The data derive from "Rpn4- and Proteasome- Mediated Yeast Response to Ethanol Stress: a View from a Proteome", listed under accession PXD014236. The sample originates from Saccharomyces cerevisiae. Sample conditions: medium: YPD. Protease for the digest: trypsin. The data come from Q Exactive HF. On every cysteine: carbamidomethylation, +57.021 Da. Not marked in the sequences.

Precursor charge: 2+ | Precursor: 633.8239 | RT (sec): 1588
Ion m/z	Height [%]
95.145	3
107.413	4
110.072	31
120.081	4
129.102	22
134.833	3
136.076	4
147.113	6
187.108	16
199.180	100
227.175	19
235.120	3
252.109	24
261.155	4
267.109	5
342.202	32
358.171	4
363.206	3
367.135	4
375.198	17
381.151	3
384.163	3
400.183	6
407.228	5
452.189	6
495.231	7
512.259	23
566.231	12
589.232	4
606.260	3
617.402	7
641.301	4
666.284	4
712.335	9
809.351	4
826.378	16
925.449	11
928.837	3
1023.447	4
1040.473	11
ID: IIDVNAEHNNK
Confidence in the match: high
Formula: C53H87N17O19
Precursor mass error: -2.5 ppm
Matched intensity: 81%
Bond coverage: 9 of 10
Neutral mass: 1265.633 Da
Residues the ladder does not order: none
Identified fragments:
147.113: y1
261.155: y2
375.198: y3
512.259: y4
641.301: y5
712.335: y6
826.378: y7
925.449: y8
1040.473: y9
227.175: b2
342.202: b3
129.102: y1-H2O
358.171: y3-NH3
495.231: y4-NH3
809.351: y7-NH3
1023.447: y9-NH3
199.180: a2
252.109: int(HN)
267.109: int(EH)
381.151: int(EHN)
400.183: int(DVNA)
452.189: int(NAEH)
110.072: Imm-H